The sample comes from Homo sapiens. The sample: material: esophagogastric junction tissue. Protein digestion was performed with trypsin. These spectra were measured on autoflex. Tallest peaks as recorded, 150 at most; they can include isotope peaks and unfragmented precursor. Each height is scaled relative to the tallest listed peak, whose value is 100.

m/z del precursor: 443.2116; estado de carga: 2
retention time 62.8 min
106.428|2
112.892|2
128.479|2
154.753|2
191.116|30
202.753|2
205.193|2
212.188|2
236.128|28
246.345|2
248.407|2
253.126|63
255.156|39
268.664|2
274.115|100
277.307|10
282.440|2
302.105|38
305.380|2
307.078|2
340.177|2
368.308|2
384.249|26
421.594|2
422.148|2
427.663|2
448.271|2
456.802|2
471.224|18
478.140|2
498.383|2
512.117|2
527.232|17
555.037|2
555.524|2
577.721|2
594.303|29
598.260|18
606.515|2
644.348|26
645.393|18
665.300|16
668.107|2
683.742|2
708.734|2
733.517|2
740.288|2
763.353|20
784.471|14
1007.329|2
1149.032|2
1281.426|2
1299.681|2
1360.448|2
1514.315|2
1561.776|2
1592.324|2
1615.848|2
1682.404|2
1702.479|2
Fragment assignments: b4 527.232
Interpretation: WPQDPSR
Confidence: low